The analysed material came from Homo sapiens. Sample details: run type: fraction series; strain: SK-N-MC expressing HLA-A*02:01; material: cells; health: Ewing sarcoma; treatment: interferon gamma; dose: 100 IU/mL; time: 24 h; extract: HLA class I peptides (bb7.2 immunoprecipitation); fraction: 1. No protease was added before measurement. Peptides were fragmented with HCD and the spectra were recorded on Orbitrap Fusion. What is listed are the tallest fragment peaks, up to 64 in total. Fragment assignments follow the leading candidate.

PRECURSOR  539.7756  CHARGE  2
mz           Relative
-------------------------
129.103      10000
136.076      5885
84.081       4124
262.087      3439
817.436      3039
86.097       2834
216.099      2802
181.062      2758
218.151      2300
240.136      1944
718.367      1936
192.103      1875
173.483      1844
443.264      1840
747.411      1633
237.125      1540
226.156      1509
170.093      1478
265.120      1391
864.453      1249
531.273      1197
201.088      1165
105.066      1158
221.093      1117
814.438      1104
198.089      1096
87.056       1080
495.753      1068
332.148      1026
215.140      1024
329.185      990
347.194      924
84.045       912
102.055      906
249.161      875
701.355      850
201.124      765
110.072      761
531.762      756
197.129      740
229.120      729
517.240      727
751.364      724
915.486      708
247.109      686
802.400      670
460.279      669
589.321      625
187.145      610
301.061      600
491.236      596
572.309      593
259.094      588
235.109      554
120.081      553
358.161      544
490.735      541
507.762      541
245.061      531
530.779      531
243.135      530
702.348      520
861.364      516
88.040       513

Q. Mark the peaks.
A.
443.264 → y4+
572.309 → y5+
701.355 → y6+
814.438 → y7+
915.486 → y8+
265.120 → b2+
201.088 → y2-NH3+
329.185 → y3-NH3+
247.109 → b2-H2O+
237.125 → a2+
530.779 → precursor-H2O++
84.045 → immonium E-H2O
84.081 → immonium K-NH3
86.097 → immonium L/I
102.055 → immonium E
136.076 → immonium Y

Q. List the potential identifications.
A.
  YTLEEPKQA (firm)
Probably co-isolated: NM[Oxidation]VEELEKA (2+, m/z 539.76): y2+ 218.151, b2+ 262.087, y3+ 347.194, y4+ 460.279, y5+ 589.321, y6+ 718.367, y7+ 817.436